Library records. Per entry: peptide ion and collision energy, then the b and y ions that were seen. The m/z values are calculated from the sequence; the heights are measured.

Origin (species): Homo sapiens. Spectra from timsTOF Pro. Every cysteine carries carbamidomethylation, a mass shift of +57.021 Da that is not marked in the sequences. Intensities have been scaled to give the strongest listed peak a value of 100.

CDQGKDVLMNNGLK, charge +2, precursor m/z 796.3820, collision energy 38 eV
* 260.197 -> 58 (y2)
* 276.065 -> 62 (b2)
* 317.218 -> 62 (y3)
* 404.123 -> 48 (b3)
* 431.261 -> 33 (y4)
* 461.145 -> 26 (b4)
* 545.304 -> 60 (y5)
* 589.240 -> 83 (b5)
* 676.345 -> 83 (y6)
* 704.267 -> 38 (b6)
* 789.429 -> 100 (y7)
* 803.335 -> 11 (b7)
* 888.497 -> 47 (y8)
* 916.419 -> 26 (b8)
* 1003.524 -> 74 (y9)
* 1047.460 -> 25 (b9)
* 1188.641 -> 64 (y11)

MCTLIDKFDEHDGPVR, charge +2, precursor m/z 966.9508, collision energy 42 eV
* 292.078 -> 24 (b2)
* 371.240 -> 30 (y3)
* 393.126 -> 36 (b3)
* 428.262 -> 100 (y4)
* 506.210 -> 24 (b4)
* 543.289 -> 46 (y5)
* 619.294 -> 31 (b5)
* 680.347 -> 21 (y6)
* 734.321 -> 14 (b6)
* 809.390 -> 33 (y7)
* 924.417 -> 7 (y8)
* 1009.485 -> 14 (b8)
* 1071.485 -> 31 (y9)
* 1199.580 -> 6 (y10)
* 1253.554 -> 22 (b10)
* 1505.640 -> 30 (b12)

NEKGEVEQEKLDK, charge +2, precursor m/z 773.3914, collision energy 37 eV
* 262.140 -> 47 (y2)
* 372.188 -> 75 (b3)
* 375.224 -> 50 (y3)
* 429.209 -> 34 (b4)
* 503.319 -> 100 (y4)
* 558.252 -> 34 (b5)
* 632.361 -> 37 (y5)
* 657.320 -> 76 (b6)
* 760.420 -> 30 (y6)
* 786.363 -> 86 (b7)
* 889.463 -> 28 (y7)
* 914.421 -> 9 (b8)
* 988.531 -> 20 (y8)
* 1043.464 -> 44 (b9)
* 1117.573 -> 23 (y9)
* 1171.559 -> 25 (b10)
* 1174.595 -> 66 (y10)
* 1284.643 -> 24 (b11)
* 1302.690 -> 20 (y11)
* 1399.670 -> 33 (b12)

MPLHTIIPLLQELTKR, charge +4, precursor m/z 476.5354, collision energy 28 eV
* 303.214 -> 42 (y2)
* 347.191 -> 45 (b6 2+)
* 387.727 -> 70 (y6 2+)
* 404.262 -> 35 (y3)
* 444.269 -> 42 (y7 2+)
* 452.260 -> 50 (b8 2+)
* 479.243 -> 21 (b4)
* 500.811 -> 42 (y8 2+)
* 517.346 -> 71 (y4)
* 549.338 -> 88 (y9 2+)
* 580.291 -> 42 (b5)
* 605.880 -> 37 (y10 2+)
* 629.373 -> 19 (b11 2+)
* 646.388 -> 83 (y5)
* 693.375 -> 27 (b6)
* 774.447 -> 100 (y6)
* 781.475 -> 11 (y13 2+)
* 806.459 -> 9 (b7)
* 887.531 -> 44 (y7)
* 1000.615 -> 27 (y8)
* 1016.596 -> 12 (b9)

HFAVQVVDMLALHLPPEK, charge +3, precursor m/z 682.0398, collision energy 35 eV
* 285.135 -> 30 (b2)
* 341.687 -> 15 (b6 2+)
* 356.172 -> 22 (b3)
* 360.706 -> 55 (y6 2+)
* 373.208 -> 23 (y3)
* 391.221 -> 26 (b7 2+)
* 417.248 -> 22 (y7 2+)
* 452.766 -> 28 (y8 2+)
* 455.240 -> 49 (b4)
* 470.261 -> 100 (y4)
* 509.308 -> 33 (y9 2+)
* 514.255 -> 19 (b9 2+)
* 570.797 -> 4 (b10 2+)
* 574.828 -> 25 (y10 2+)
* 583.299 -> 40 (b5)
* 583.345 -> 20 (y5)
* 632.342 -> 8 (y11 2+)
* 681.876 -> 21 (y12 2+)
* 682.367 -> 42 (b6)
* 720.404 -> 34 (y6)
* 731.387 -> 8 (b13 2+)
* 781.436 -> 9 (b7)
* 787.929 -> 24 (b14 2+)
* 795.440 -> 4 (y14 2+)
* 833.488 -> 4 (y7)
* 880.492 -> 21 (y16 2+)
* 884.982 -> 24 (b16 2+)
* 896.462 -> 48 (b8)
* 904.525 -> 20 (y8)
* 949.503 -> 13 (b17 2+)
* 954.027 -> 21 (y17 2+)
* 1017.609 -> 4 (y9)
* 1140.587 -> 9 (b10)
* 1148.650 -> 4 (y10)
* 1211.624 -> 17 (b11)
* 1263.677 -> 23 (y11)
* 1324.708 -> 9 (b12)

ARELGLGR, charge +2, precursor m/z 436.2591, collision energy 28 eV
* 228.146 -> 61 (b2)
* 402.246 -> 36 (y4)
* 515.330 -> 60 (y5)
* 527.294 -> 18 (b5)
* 640.378 -> 100 (b6)
* 644.373 -> 51 (y6)
* 697.399 -> 10 (b7)

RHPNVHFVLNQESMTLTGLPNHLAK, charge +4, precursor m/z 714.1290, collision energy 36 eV
* 294.167 -> 37 (b2)
* 371.199 -> 40 (b6 2+)
* 396.740 -> 56 (y7 2+)
* 444.733 -> 61 (b7 2+)
* 468.293 -> 14 (y4)
* 475.775 -> 46 (y9 2+)
* 494.267 -> 69 (b8 2+)
* 505.263 -> 23 (b4)
* 550.809 -> 39 (b9 2+)
* 582.336 -> 32 (y5)
* 604.331 -> 23 (b5)
* 607.831 -> 62 (b10 2+)
* 648.361 -> 42 (y12 2+)
* 671.860 -> 32 (b11 2+)
* 679.389 -> 32 (y6)
* 736.381 -> 57 (b12 2+)
* 741.390 -> 100 (b6)
* 779.897 -> 43 (b13 2+)
* 792.473 -> 29 (y7)
* 845.418 -> 37 (b14 2+)
* 849.494 -> 30 (y8)
* 895.941 -> 8 (b15 2+)
* 950.542 -> 30 (y9)
* 987.527 -> 7 (b8)
* 1031.518 -> 14 (b18 2+)
* 1063.626 -> 15 (y10)
* 1100.611 -> 14 (b9)
* 1214.654 -> 16 (b10)

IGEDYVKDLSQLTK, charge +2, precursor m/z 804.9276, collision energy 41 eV
* 248.160 -> 84 (y2)
* 300.155 -> 34 (b3)
* 361.245 -> 23 (y3)
* 415.182 -> 42 (b4)
* 489.303 -> 48 (y4)
* 576.335 -> 66 (y5)
* 578.246 -> 48 (b5)
* 677.314 -> 76 (b6)
* 689.419 -> 34 (y6)
* 804.446 -> 80 (y7)
* 805.409 -> 100 (b7)
* 920.436 -> 11 (b8)
* 932.541 -> 43 (y8)
* 1031.609 -> 35 (y9)
* 1033.520 -> 9 (b9)
* 1120.552 -> 36 (b10)
* 1194.673 -> 10 (y10)
* 1248.611 -> 39 (b11)
* 1309.700 -> 25 (y11)
* 1361.695 -> 16 (b12)